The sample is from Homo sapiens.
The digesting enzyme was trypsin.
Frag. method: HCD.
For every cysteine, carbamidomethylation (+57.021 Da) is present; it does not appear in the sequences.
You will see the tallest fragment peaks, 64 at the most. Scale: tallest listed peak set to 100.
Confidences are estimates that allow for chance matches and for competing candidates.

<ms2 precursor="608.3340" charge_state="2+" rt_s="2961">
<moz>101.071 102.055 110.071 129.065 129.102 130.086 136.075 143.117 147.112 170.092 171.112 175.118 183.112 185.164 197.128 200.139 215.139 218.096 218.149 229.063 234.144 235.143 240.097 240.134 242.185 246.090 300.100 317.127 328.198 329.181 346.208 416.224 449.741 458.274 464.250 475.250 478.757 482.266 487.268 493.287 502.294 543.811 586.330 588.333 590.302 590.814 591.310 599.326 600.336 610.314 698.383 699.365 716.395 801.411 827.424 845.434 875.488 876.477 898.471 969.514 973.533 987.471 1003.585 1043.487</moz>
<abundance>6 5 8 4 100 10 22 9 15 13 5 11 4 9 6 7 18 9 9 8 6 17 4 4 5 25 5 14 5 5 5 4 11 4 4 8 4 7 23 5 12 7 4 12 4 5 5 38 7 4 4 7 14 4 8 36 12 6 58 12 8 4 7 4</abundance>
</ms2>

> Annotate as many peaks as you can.
129.102: y1-H2O | 599.326: precursor-H2O^2 | 845.434: y7 | 487.268: y8^2 | 215.139: a2 | 147.112: y1 | 716.395: y6 | 588.333: y5 | 130.086: y1-NH3 | 218.149: y2 | 475.250: y4 | 827.424: y7-H2O | 973.533: y8 | 699.365: y6-NH3 | 543.811: y9^2 | 200.139: y2-H2O | 101.071: imm Q | 102.055: a1 | 346.208: y3 | 328.198: y3-H2O | 329.181: y3-NH3 | 610.314: b5-H2O | 478.757: y8-NH3^2 | 698.383: y6-H2O

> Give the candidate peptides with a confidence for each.
ELKEQLEQAK 99%
Another precursor seems to contribute: NMAPSQQSPVR, charge 2, m/z 607.80; its peaks: 175.118: y1 | 246.090: b2 | 317.127: b3 | 458.274: y4 | 586.330: y5 | 898.471: y8 | 969.514: y9